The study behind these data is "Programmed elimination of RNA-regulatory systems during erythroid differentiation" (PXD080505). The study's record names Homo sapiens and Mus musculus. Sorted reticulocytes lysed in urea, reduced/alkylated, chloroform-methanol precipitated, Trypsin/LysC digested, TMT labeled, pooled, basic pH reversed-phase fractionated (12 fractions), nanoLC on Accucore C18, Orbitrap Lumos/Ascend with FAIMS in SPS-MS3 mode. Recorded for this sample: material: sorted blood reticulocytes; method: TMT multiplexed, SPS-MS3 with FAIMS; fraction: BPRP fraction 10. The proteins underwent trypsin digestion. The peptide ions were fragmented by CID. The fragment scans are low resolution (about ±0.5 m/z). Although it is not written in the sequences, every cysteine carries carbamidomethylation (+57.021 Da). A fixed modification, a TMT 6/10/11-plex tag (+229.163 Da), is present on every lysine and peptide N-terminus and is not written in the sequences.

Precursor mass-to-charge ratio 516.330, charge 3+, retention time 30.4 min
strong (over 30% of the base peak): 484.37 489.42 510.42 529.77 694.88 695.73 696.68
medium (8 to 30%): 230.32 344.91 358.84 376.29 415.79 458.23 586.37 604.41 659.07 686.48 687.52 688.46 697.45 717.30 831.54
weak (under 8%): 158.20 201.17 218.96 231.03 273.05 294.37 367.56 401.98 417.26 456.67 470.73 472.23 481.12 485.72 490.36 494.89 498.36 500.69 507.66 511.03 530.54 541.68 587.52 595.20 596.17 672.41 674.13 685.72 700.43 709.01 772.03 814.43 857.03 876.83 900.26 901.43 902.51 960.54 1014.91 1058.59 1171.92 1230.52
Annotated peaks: y1+ +K = 376.29 | y2+ +L = 489.42 | y3+ +D = 604.41 | y5+ +NL = 831.54 | y6+ +E = 960.54 | b1++ +K = 294.37 | b2++ +E = 358.84 | b3++ +N = 415.79 | b5+ +LD = 1058.59 | b5++ = 529.77 | y4-NH3+ = 700.43 | b6++ or y3-H2O+ = 586.37 | precursor-H2O+++ = 510.42 | y2+ isotope = 490.36
Sequence: KENLDLK
Certainty: very strong
Other contenders: -
Modifications: only the fixed ones
Calculated mass: 1545.9699 Da
Share of listed intensity explained: 35%
Bond coverage: 6 of 6
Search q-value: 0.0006
Observed mass: 1545.968 Da